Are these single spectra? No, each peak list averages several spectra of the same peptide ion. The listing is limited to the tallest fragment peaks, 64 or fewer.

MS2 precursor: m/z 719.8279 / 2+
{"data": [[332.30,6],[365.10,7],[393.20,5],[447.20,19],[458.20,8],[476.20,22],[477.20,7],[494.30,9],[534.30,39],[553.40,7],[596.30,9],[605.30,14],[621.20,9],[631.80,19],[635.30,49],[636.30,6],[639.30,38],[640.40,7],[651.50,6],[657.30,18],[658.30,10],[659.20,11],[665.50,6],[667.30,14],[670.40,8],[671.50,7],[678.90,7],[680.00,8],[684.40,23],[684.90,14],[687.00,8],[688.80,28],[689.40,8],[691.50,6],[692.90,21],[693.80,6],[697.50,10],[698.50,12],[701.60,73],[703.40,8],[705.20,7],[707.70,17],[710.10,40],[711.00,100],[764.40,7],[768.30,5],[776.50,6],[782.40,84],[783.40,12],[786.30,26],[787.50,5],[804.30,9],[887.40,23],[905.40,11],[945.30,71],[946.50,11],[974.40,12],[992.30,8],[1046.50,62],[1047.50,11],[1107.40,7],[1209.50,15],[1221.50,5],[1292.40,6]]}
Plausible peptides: {"GTAYTYFTSDNAK": "99%"}
Modified residues: none
Elemental formula: C64H91N15O23
Bond coverage: 11 of 12
Annotated peaks: y3 at 332.30, a4 at 365.10, b4 at 393.20, y4 at 447.20, b5-H2O at 476.20, b5 at 494.30, y5 at 534.30, y10-H2O++ at 596.30, y10++ at 605.30, y11-H2O++ at 631.80, y6 at 635.30, y6 13C at 636.30, b6-H2O at 639.30, b6-H2O 13C at 640.40, b6 at 657.30, b6 13C at 658.30, y12++ at 691.50, prec-H2O++ at 711.00, y7-H2O at 764.40, y7 at 782.40, y7 13C at 783.40, b7-H2O at 786.30, b7 at 804.30, b8-H2O at 887.40, b8 at 905.40, y8 at 945.30, b9-H2O at 974.40, b9 at 992.30, y9 at 1046.50, y9 13C at 1047.50, b10 at 1107.40, y10 at 1209.50, b11 at 1221.50, b12 at 1292.40

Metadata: The analysed material came from Schizosaccharomyces pombe. The peptide ions were fragmented by CID. Fragment m/z values are accurate only to about 0.5.